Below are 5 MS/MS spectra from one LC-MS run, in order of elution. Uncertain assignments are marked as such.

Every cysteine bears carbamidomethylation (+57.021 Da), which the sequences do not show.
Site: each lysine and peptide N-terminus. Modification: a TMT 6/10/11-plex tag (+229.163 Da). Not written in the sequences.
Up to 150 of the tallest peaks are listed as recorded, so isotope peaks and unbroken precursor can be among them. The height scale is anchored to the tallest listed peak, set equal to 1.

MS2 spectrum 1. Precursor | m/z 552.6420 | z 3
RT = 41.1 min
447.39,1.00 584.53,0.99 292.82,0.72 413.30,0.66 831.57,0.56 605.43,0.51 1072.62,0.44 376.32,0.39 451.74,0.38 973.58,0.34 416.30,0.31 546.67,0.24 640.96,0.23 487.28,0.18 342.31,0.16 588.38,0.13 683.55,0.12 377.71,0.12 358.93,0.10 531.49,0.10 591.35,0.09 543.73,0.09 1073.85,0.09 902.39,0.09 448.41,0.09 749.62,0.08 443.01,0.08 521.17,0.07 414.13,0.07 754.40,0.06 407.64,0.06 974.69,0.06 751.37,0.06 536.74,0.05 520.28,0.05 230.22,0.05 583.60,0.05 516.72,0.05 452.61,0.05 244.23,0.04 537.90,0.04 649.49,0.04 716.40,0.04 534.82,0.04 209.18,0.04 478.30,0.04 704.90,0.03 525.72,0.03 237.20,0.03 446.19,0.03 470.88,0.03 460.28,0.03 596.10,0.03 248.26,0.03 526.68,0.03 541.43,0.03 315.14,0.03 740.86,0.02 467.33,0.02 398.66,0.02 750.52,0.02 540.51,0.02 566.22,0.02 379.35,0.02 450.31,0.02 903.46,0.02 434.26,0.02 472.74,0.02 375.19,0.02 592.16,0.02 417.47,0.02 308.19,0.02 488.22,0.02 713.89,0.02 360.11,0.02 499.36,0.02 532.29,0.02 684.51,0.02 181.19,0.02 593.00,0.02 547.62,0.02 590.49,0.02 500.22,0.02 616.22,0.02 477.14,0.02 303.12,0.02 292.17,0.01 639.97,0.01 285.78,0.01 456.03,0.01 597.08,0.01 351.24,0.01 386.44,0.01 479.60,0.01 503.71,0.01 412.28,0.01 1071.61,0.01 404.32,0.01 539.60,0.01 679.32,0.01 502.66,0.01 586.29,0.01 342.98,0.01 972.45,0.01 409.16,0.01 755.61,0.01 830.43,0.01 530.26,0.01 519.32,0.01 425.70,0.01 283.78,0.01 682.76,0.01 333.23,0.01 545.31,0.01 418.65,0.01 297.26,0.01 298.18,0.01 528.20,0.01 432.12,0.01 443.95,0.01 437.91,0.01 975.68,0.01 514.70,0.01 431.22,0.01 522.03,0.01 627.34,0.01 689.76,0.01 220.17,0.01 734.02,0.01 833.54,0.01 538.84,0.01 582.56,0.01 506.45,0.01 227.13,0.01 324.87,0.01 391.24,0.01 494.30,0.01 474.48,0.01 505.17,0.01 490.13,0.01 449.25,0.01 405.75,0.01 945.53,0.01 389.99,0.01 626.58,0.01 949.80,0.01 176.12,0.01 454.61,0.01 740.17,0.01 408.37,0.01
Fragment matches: 292.82 y3++, 342.31 y4++, 358.93 b4++, 376.32 y1, 377.71 y5++, 413.30 y6++, 416.30 b5++, 443.01 b6-H2O++, 447.39 y2, 448.41 y2 isotope, 451.74 b6++, 460.28 b2, 470.88 y7++, 478.30 b7-H2O++, 487.28 b7++, 534.82 y8++, 546.67 precursor-H2O+++, 584.53 y3, 588.38 b3, 605.43 b9++, 649.49 y10++, 683.55 y4, 684.51 y4 isotope, 716.40 b4, 831.57 b5, 902.39 b6, 903.46 b6 isotope, 973.58 b7, 974.69 b7 isotope, 1072.62 b8
Sequence: ETQQDAAVHAK, probability 99%
Share of listed intensity explained: 73%; Bond coverage: 10 of 10

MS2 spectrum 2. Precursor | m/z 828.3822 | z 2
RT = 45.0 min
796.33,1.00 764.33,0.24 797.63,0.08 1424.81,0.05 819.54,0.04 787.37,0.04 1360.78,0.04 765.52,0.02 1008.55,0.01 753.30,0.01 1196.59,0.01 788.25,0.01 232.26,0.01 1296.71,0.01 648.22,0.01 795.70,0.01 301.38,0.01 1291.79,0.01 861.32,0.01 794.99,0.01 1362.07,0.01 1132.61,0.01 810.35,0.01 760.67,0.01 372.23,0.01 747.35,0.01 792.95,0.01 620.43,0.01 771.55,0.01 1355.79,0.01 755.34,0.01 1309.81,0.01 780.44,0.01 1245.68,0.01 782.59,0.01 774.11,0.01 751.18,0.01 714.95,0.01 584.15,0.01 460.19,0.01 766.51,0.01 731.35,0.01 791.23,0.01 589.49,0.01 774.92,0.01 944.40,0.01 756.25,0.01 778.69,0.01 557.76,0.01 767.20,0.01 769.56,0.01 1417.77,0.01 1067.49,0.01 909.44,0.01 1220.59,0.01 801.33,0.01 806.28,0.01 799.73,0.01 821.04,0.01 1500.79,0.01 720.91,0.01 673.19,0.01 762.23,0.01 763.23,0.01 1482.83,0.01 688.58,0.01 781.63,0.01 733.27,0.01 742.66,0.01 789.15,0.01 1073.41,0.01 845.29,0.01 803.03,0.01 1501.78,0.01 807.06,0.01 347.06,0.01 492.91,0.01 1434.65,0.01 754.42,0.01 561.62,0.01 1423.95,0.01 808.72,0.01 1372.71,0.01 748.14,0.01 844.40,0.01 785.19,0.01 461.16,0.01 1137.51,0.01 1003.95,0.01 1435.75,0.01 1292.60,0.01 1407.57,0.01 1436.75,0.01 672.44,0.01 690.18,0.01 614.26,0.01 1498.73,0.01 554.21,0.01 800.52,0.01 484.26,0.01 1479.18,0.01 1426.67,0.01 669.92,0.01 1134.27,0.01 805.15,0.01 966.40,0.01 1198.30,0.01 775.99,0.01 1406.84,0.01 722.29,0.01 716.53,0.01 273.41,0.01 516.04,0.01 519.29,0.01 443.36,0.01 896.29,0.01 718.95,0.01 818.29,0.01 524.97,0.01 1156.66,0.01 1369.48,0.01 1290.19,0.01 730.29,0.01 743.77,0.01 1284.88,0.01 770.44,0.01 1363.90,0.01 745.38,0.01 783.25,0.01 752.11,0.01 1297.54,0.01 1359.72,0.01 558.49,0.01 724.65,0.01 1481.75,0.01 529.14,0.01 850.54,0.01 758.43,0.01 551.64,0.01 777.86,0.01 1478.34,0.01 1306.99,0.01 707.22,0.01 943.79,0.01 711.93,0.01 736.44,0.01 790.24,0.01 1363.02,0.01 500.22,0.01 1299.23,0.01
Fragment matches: 819.54 precursor-H2O++, 1424.81 b11
Sequence: AAM[+15.9949]EM[+15.9949]NGTEIDGR, probability 60%

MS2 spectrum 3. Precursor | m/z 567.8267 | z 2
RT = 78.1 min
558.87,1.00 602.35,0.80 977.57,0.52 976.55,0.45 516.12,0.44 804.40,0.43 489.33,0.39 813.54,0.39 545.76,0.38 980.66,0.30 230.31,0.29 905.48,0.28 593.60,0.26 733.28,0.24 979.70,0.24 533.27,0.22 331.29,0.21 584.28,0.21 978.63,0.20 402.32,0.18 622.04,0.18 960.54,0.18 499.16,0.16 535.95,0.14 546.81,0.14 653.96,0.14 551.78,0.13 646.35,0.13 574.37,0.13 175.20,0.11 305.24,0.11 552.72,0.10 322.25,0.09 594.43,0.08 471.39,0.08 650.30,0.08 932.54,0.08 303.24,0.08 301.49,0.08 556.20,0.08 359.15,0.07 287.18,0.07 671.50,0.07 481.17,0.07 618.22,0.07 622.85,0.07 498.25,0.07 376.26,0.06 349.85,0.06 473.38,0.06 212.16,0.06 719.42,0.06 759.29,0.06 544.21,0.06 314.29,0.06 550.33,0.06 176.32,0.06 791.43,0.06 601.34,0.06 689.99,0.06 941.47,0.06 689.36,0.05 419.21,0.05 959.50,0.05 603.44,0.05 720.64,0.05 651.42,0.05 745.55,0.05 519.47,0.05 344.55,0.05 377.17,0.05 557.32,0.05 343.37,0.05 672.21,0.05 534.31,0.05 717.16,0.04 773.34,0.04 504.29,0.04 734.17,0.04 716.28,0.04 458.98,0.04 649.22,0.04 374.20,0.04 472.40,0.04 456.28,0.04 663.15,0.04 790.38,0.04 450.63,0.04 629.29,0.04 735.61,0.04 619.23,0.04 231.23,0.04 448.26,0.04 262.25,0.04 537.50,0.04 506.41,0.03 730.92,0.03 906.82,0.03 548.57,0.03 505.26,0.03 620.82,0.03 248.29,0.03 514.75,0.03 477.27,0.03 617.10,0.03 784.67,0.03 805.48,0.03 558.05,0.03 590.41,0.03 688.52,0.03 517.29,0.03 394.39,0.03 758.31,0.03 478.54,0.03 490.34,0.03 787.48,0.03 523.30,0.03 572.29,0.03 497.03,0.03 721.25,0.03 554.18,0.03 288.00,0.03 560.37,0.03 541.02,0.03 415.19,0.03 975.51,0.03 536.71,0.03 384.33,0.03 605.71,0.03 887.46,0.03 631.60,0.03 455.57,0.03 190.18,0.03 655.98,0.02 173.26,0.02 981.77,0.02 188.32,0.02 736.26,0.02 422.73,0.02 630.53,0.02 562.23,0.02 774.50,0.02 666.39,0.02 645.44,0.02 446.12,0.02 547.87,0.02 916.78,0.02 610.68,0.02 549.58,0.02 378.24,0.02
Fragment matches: 175.20 y1, 303.24 a1, 305.24 y2-NH3, 322.25 y2, 331.29 b1, 402.32 b2, 471.39 b3-H2O, 489.33 b3, 490.34 b3 isotope, 533.27 y4, 534.31 y4 isotope, 558.87 precursor-H2O++, 574.37 a4, 584.28 b4-H2O, 602.35 b4, 603.44 b4 isotope, 646.35 y5, 733.28 y6, 734.17 y6 isotope, 804.40 y7, 805.48 y7 isotope, 813.54 b6, 960.54 b7
Sequence: TASLPNFR, probability 99%
Share of listed intensity explained: 37%; Bond coverage: 6 of 7

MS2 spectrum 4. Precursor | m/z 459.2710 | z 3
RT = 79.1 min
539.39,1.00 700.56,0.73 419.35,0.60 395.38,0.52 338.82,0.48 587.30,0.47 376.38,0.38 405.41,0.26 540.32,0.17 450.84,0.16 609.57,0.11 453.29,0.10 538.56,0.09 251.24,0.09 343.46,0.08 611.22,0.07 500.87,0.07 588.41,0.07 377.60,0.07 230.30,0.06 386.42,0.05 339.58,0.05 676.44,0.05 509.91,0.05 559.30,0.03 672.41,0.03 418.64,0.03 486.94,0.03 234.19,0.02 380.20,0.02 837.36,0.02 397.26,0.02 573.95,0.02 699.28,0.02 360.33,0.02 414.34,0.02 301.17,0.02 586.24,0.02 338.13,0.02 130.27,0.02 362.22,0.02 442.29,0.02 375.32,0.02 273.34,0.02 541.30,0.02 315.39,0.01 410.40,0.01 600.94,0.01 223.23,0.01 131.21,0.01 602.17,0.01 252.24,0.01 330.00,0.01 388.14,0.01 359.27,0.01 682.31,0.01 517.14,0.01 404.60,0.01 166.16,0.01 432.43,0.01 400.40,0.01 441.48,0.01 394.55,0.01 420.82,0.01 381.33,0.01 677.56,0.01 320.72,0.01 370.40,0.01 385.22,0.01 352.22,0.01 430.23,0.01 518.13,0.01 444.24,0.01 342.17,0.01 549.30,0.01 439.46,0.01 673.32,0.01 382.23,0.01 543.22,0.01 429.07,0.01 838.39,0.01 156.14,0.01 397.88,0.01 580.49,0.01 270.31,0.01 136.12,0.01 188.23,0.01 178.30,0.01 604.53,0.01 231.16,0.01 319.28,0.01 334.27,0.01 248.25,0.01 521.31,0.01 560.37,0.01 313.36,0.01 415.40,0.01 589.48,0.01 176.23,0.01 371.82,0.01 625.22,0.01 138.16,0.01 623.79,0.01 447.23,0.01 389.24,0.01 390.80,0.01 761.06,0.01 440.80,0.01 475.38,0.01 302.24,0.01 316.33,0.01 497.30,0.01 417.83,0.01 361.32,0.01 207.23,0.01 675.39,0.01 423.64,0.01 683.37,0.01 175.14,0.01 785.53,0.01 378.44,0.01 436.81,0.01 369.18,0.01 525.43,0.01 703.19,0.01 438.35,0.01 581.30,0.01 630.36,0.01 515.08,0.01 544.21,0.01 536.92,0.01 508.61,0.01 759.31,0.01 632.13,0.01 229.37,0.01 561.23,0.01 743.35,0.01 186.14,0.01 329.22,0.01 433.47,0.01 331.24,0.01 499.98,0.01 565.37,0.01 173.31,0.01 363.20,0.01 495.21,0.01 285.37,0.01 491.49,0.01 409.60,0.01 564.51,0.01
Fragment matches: 338.82 y3++, 343.46 b1, 376.38 y1, 395.38 y4++, 419.35 b5++, 450.84 y5-H2O++, 453.29 precursor-H2O+++, 500.87 b6++, 539.39 y2, 540.32 y2 isotope, 559.30 a3, 587.30 b3, 588.41 b3 isotope, 676.44 y3, 677.56 y3 isotope, 700.56 b4, 837.36 b5, 838.39 b5 isotope
Sequence: LDELHYK, probability 95%
Share of listed intensity explained: 74%; Bond coverage: 5 of 6

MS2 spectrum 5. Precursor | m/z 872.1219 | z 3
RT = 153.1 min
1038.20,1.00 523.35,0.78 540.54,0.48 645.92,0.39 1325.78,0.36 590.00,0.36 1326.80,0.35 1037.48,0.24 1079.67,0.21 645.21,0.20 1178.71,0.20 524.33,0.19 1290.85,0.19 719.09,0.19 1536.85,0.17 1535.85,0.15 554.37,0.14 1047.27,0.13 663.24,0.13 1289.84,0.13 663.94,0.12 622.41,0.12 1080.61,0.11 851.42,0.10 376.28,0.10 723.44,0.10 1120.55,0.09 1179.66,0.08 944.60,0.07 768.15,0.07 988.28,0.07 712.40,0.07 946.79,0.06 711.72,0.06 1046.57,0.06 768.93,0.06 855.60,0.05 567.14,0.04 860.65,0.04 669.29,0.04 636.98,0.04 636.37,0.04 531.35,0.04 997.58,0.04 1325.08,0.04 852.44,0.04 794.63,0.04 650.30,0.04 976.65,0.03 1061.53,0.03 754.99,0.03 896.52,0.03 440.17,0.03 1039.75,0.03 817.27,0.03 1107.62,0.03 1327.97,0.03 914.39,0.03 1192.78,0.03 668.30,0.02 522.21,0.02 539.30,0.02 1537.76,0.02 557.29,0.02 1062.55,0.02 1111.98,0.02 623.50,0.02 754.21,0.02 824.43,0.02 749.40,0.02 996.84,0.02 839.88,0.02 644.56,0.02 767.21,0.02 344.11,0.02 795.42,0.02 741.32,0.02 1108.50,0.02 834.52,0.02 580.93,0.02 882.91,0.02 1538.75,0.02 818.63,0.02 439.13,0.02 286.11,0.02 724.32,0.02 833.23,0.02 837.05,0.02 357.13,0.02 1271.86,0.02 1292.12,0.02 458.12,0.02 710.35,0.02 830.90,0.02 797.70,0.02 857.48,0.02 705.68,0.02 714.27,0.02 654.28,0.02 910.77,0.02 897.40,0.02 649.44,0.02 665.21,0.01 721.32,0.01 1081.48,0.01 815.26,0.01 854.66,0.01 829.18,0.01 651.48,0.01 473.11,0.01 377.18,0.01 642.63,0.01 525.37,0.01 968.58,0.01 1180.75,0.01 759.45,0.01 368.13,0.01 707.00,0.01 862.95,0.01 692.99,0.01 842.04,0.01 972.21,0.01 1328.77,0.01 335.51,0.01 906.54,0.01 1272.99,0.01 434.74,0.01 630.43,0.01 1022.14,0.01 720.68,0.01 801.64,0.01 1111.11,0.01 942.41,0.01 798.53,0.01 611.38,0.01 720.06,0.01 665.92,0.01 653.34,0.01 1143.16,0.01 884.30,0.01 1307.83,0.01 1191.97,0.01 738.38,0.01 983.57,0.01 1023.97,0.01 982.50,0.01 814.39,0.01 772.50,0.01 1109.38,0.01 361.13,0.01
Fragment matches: 376.28 y1, 377.18 y1 isotope, 523.35 y2, 524.33 y2 isotope, 540.54 b3 or y8++, 554.37 b7++, 590.00 b8++, 622.41 y3, 623.50 y3 isotope, 645.21 y10++, 663.24 b9++, 719.09 y11++, 723.44 y4, 724.32 y4 isotope, 794.63 y5, 834.52 y6-NH3, 851.42 y6, 852.44 y6 isotope, 944.60 b6, 1038.20 y16++, 1046.57 b17++, 1079.67 y8, 1080.61 y8 isotope, 1107.62 b7, 1108.50 b7 isotope, 1178.71 b8, 1179.66 b8 isotope, 1192.78 y9, 1289.84 y10, 1325.78 b9, 1326.80 b9 isotope, 1535.85 b11, 1536.85 b11 isotope
Sequence: NPVECDYAFPLPMGATVFK, probability 99%
Share of listed intensity explained: 63%; Bond coverage: 13 of 18

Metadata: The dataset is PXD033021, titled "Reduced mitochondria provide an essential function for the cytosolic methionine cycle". The specimen is from Paratrimastix pyriformis. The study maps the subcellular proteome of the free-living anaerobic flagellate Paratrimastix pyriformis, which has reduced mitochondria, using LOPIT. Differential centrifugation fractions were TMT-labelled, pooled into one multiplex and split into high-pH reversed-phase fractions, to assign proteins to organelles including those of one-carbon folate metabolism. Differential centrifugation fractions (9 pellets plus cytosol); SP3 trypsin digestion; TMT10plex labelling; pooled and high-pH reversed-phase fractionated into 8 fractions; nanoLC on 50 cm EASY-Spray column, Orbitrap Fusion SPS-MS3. Sample conditions: material: cells; tmt channels: differential centrifugation subcellular fractions (LOPIT). The protease here was trypsin. How were the spectra acquired? On Orbitrap Fusion, using CID. Fragment masses are of low resolution, good to about 0.5 m/z.